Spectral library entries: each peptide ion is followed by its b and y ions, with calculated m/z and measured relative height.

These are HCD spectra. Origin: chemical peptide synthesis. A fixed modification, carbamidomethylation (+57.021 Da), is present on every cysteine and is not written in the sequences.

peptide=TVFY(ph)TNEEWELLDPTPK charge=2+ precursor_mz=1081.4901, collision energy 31
m/z 147.113; I 14; ion y1
m/z 201.123; I 56; ion b2
m/z 244.166; I 68; ion y2
m/z 348.192; I 18; ion b3
m/z 442.266; I 100; ion y4
m/z 557.293; I 58; ion y5
m/z 591.221; I 16; ion b4
m/z 670.377; I 18; ion y6
m/z 783.461; I 19; ion y7
m/z 912.504; I 26; ion y8
m/z 1098.583; I 46; ion y9
m/z 1227.626; I 26; ion y10
m/z 1470.711; I 18; ion y12
m/z 1571.759; I 22; ion y13

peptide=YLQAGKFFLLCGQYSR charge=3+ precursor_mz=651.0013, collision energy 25
m/z 175.119; I 3; ion y1
m/z 262.151; I 6; ion y2
m/z 277.155; I 38; ion b2
m/z 385.666; I 27; ion y6²⁺
m/z 405.213; I 20; ion b3
m/z 425.214; I 10; ion y3
m/z 442.208; I 16; ion y7²⁺
m/z 476.250; I 8; ion b4
m/z 478.255; I 4; ion b8²⁺
m/z 498.750; I 2; ion y8²⁺
m/z 533.272; I 3; ion b5
m/z 534.797; I 7; ion b9²⁺
m/z 553.273; I 26; ion y4
m/z 591.340; I 4; ion b10²⁺
m/z 610.294; I 55; ion y5
m/z 661.367; I 1; ion b6
m/z 671.355; I 1; ion b11²⁺
m/z 709.866; I 3; ion y11²⁺
m/z 738.377; I 24; ion y12²⁺
m/z 770.325; I 85; ion y6
m/z 773.895; I 60; ion y13²⁺
m/z 808.435; I 4; ion b7
m/z 837.925; I 100; ion y14²⁺
m/z 883.409; I 34; ion y7
m/z 894.467; I 9; ion y15²⁺
m/z 955.504; I 14; ion b8
m/z 996.493; I 8; ion y8
m/z 1068.588; I 25; ion b9
m/z 1143.562; I 5; ion y9
m/z 1181.672; I 10; ion b10
m/z 1290.630; I 4; ion y10

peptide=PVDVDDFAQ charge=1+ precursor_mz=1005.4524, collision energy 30
m/z 147.076; I 8; ion y1
m/z 197.128; I 24; ion b2
m/z 218.114; I 10; ion y2
m/z 312.155; I 100; ion b3
m/z 411.224; I 28; ion b4
m/z 526.251; I 43; ion b5
m/z 641.278; I 45; ion b6
m/z 788.346; I 15; ion b7
m/z 859.383; I 5; ion b8

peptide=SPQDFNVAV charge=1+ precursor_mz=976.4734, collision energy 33
m/z 185.092; I 23; ion b2
m/z 313.151; I 11; ion b3
m/z 428.178; I 100; ion b4
m/z 575.246; I 45; ion b5
m/z 689.289; I 70; ion b6
m/z 788.357; I 27; ion b7

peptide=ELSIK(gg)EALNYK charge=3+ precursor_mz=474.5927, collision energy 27
m/z 147.113; I 13; ion y1
m/z 243.134; I 10; ion b2
m/z 269.155; I 8; ion y4²⁺
m/z 304.674; I 5; ion y5²⁺
m/z 310.176; I 22; ion y2
m/z 330.166; I 3; ion b3
m/z 424.219; I 41; ion y3
m/z 490.264; I 98; ion y7²⁺
m/z 537.303; I 88; ion y4
m/z 546.806; I 22; ion y8²⁺
m/z 590.322; I 32; ion y9²⁺
m/z 608.340; I 86; ion y5
m/z 646.864; I 3; ion y10²⁺
m/z 737.383; I 100; ion y6
m/z 979.521; I 18; ion y7

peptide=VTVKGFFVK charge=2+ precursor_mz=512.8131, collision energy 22
m/z 147.113; I 51; ion y1
m/z 201.123; I 37; ion b2
m/z 246.181; I 11; ion y2
m/z 300.192; I 2; ion b3
m/z 390.226; I 3; ion b7²⁺
m/z 393.250; I 4; ion y3
m/z 412.755; I 64; ion y7²⁺
m/z 428.287; I 5; ion b4
m/z 439.760; I 1; ion b8²⁺
m/z 463.279; I 100; ion y8²⁺
m/z 485.308; I 2; ion b5
m/z 540.318; I 3; ion y4
m/z 597.340; I 49; ion y5
m/z 632.377; I 5; ion b6
m/z 725.434; I 33; ion y6
m/z 779.445; I 21; ion b7
m/z 824.503; I 41; ion y7
m/z 878.513; I 33; ion b8
m/z 925.551; I 7; ion y8

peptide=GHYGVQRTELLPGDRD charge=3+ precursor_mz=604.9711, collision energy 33
m/z 195.088; I 61; ion b2
m/z 280.127; I 4; ion y5²⁺
m/z 290.146; I 9; ion y2
m/z 358.151; I 12; ion b3
m/z 415.172; I 1; ion b4
m/z 462.194; I 2; ion y4
m/z 514.241; I 1; ion b5
m/z 514.749; I 5; ion b9²⁺
m/z 559.247; I 21; ion y5
m/z 571.291; I 5; ion b10²⁺
m/z 586.307; I 12; ion y10²⁺
m/z 627.833; I 4; ion b11²⁺
m/z 650.336; I 4; ion y11²⁺
m/z 672.331; I 4; ion y6
m/z 699.870; I 5; ion y12²⁺
m/z 728.381; I 52; ion y13²⁺
m/z 785.415; I 4; ion y7
m/z 809.913; I 100; ion y14²⁺
m/z 914.458; I 1; ion y8
m/z 1015.505; I 3; ion y9
m/z 1141.575; I 1; ion b10

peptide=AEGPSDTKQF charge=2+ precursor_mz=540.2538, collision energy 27
m/z 166.086; I 28; ion y1
m/z 201.087; I 62; ion b2
m/z 258.108; I 19; ion b3
m/z 294.145; I 10; ion y2
m/z 355.161; I 1; ion b4
m/z 363.177; I 1; ion y6²⁺
m/z 411.703; I 48; ion y7²⁺
m/z 422.240; I 7; ion y3
m/z 440.214; I 92; ion y8²⁺
m/z 442.193; I 2; ion b5
m/z 457.714; I 8; ion b9²⁺
m/z 504.735; I 8; ion y9²⁺
m/z 523.287; I 14; ion y4
m/z 557.220; I 4; ion b6
m/z 638.314; I 14; ion y5
m/z 658.268; I 4; ion b7
m/z 725.346; I 27; ion y6
m/z 786.363; I 13; ion b8
m/z 822.399; I 24; ion y7
m/z 879.421; I 100; ion y8
m/z 914.421; I 18; ion b9
m/z 1008.463; I 2; ion y9

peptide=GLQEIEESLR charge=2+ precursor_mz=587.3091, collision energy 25
m/z 171.113; I 28; ion b2
m/z 175.119; I 8; ion y1
m/z 288.203; I 5; ion y2
m/z 299.171; I 31; ion b3
m/z 373.706; I 7; ion y6²⁺
m/z 375.235; I 21; ion y3
m/z 428.214; I 36; ion b4
m/z 502.256; I 61; ion y8²⁺
m/z 504.278; I 34; ion y4
m/z 541.298; I 16; ion b5
m/z 558.798; I 3; ion y9²⁺
m/z 633.320; I 100; ion y5
m/z 670.341; I 4; ion b6
m/z 746.404; I 65; ion y6
m/z 799.383; I 2; ion b7
m/z 875.447; I 90; ion y7
m/z 1003.505; I 29; ion y8

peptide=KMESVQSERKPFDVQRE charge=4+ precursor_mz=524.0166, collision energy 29
m/z 432.220; I 15; ion y3
m/z 445.722; I 10; ion y7²⁺
m/z 476.217; I 10; ion b4
m/z 506.927; I 10; ion y12³⁺
m/z 521.593; I 15; ion b13³⁺
m/z 531.289; I 25; ion y4
m/z 539.950; I 5; ion y13³⁺
m/z 568.960; I 15; ion y14³⁺
m/z 575.286; I 10; ion b5
m/z 602.311; I 5; ion b10²⁺
m/z 611.974; I 55; ion y15³⁺
m/z 646.315; I 20; ion y5
m/z 652.341; I 5; ion y10²⁺
m/z 655.655; I 100; ion y16³⁺
m/z 695.857; I 40; ion y11²⁺
m/z 759.887; I 25; ion y12²⁺
m/z 852.937; I 20; ion y14²⁺
m/z 917.458; I 5; ion y15²⁺

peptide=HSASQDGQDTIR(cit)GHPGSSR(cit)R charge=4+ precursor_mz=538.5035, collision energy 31
m/z 175.119; I 19; ion y1
m/z 225.098; I 35; ion b2
m/z 256.117; I 9; ion b5²⁺
m/z 296.135; I 21; ion b3
m/z 313.630; I 38; ion b6²⁺
m/z 330.675; I 37; ion y6²⁺
m/z 342.141; I 18; ion b7²⁺
m/z 383.167; I 40; ion b4
m/z 399.204; I 11; ion y7²⁺
m/z 427.715; I 53; ion y8²⁺
m/z 506.268; I 53; ion y4
m/z 511.226; I 63; ion b5
m/z 562.800; I 34; ion y10²⁺
m/z 563.290; I 29; ion y5
m/z 613.323; I 52; ion y11²⁺
m/z 626.253; I 56; ion b6
m/z 660.342; I 100; ion y6
m/z 670.837; I 71; ion y12²⁺
m/z 683.274; I 41; ion b7
m/z 734.866; I 9; ion y13²⁺
m/z 763.377; I 12; ion y14²⁺
m/z 797.401; I 9; ion y7
m/z 820.890; I 9; ion y15²⁺
m/z 854.423; I 46; ion y8
m/z 926.360; I 3; ion b9

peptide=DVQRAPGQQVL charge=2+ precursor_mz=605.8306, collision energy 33
m/z 132.102; I 14; ion y1
m/z 215.103; I 28; ion b2
m/z 231.170; I 31; ion y2
m/z 285.653; I 2; ion b5²⁺
m/z 334.180; I 3; ion b6²⁺
m/z 343.161; I 7; ion b3
m/z 359.229; I 5; ion y3
m/z 362.690; I 4; ion b7²⁺
m/z 426.720; I 33; ion b8²⁺
m/z 490.749; I 57; ion b9²⁺
m/z 499.262; I 54; ion b4
m/z 540.283; I 11; ion b10²⁺
m/z 570.299; I 91; ion b5
m/z 641.362; I 16; ion y6
m/z 667.352; I 4; ion b6
m/z 712.399; I 3; ion y7
m/z 724.374; I 24; ion b7
m/z 852.432; I 94; ion b8
m/z 868.500; I 12; ion y8
m/z 980.491; I 100; ion b9
m/z 996.559; I 10; ion y9
m/z 1079.559; I 7; ion b10